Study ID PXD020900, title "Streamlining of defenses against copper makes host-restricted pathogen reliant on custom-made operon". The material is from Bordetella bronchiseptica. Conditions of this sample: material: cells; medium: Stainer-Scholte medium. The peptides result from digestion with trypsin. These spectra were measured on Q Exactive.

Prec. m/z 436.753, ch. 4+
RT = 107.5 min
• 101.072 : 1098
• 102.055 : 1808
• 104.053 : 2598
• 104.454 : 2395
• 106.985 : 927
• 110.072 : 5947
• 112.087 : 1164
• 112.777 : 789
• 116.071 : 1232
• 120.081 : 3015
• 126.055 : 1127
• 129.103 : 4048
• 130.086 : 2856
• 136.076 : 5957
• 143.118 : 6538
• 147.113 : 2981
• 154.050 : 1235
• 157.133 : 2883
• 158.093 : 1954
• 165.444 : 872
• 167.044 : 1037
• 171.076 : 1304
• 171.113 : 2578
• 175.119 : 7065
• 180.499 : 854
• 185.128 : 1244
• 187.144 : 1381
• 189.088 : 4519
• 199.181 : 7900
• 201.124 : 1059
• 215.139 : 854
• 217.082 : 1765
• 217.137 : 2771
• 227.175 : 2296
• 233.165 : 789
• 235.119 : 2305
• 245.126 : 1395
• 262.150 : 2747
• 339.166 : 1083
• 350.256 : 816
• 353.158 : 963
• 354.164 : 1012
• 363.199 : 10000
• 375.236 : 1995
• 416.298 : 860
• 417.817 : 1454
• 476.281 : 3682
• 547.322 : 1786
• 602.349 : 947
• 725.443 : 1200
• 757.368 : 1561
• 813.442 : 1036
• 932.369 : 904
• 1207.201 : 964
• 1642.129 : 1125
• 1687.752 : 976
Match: LLSQHPHVALTAITSR
How sure: probable
Modifications: none
Calculated mass: 1742.9792 Da
Matched intensity: 38%
Bond coverage: 7 of 15
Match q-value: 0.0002
From protein: N-acetyl-gamma-glutamyl-phosphate reductase (argC, Q7WFC5)
Protein's organism: Bordetella bronchiseptica
Observed mass: 1742.983 Da
Peak labels: 101.072: Imm-Q | 110.072: Imm-H | 112.087: Imm-R-NH3 | 158.093: y1-NH3 | 175.119: y1 | 199.181: a2 | 227.175: b2 | 245.126: y2-NH3 | 262.150: y2 | 353.158: internal SQH | 363.199: y3 | 476.281: y4 | 547.322: y5 | 813.442: b7